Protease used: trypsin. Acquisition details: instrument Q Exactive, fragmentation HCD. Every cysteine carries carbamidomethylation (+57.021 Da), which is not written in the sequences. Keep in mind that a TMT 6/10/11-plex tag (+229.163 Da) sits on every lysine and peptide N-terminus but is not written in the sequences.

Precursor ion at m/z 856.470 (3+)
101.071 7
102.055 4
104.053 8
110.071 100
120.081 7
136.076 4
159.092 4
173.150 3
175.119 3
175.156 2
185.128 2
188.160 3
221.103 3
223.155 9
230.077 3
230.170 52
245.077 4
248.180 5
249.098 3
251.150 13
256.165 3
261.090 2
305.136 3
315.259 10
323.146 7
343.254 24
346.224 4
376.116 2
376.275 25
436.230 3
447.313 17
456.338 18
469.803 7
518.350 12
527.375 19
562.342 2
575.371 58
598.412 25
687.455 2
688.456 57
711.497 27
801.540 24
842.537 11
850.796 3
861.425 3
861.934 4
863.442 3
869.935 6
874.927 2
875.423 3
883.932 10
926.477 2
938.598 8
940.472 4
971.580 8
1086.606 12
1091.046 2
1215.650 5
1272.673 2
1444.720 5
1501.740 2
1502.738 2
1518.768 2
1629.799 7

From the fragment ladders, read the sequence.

Precursor m/z = 856.470, charge = 3+, neutral mass = 2566.388 Da.

From the C-terminus, the y series, with water plus one proton (19.018) as its origin:
y1 376.275: +357.257 = K(+229.16)
y2 447.313: +71.038 = A
y3 518.350: +71.037 = A
y4 575.371: +57.021 = G
y5 688.456: +113.085 = L/I
y6 801.540: +113.084 = L/I
y7 938.598: +137.058 = H
MH+ minus the last y ion: 1628.80 = a gap, not read here

b-ion ladder, read starting at the N-terminus, from a single proton (1.007):
b1 343.254: +342.247 = L/I with the terminal +229.16
b2 456.338: +113.084 = L/I
b3 527.375: +71.037 = A
b4 598.412: +71.037 = A
b5 711.497: +113.085 = L/I
b6 842.537: +131.040 = M
b7 971.580: +129.043 = E
b8 1086.606: +115.026 = D
b9 1215.650: +129.044 = E
b10 1272.673: +57.023 = G
b12 1444.720: +172.047 = a gap that fits D + G (order open)
b13 1501.740: +57.020 = G
b14 1629.799: +128.059 = Q

What the steps support is LLAALMEDEG[gap 172.047]GQHLLGAAK; they leave the rest open. L is written for L/I.

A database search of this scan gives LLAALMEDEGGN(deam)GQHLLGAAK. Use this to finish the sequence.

The gap of 172.047 is GN(deam), calculated 172.048.
Its calculated mass is 2566.383 Da, and the precursor gives 2566.388.

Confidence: 0.98
Labelled peaks: {"101.07": "Imm-Q", "102.06": "Imm-E", "104.05": "Imm-M", "110.07": "Imm-H", "185.13": "internal LA", "223.16": "internal HL-CO", "230.08": "internal GGN(deam)", "230.17": "intact tag", "245.08": "internal ED", "251.15": "internal HL", "256.17": "internal LAA", "261.09": "internal ME", "315.26": "a(1)", "323.15": "internal GQH", "343.25": "b(1)", "376.12": "internal MED", "376.28": "y(1)", "436.23": "internal GQHL", "447.31": "y(2)", "456.34": "b(2)", "469.80": "y(7)^2", "518.35": "y(3)", "527.38": "b(3)", "562.34": "y(9)^2", "575.37": "y(4)", "598.41": "b(4)", "688.46": "y(5)", "711.50": "b(5)", "801.54": "y(6)", "842.54": "b(6)", "850.80": "parent-NH3^3", "863.44": "y(15)^2", "874.93": "b(15)-H2O^2", "875.42": "b(15)-NH3^2", "883.93": "b(15)^2", "938.60": "y(7)", "940.47": "b(16)^2", "971.58": "b(7)", "1086.61": "b(8)", "1215.65": "b(9)", "1272.67": "b(10)", "1444.72": "b(12)", "1501.74": "b(13)", "1502.74": "b(13) iso1", "1629.80": "b(14)"}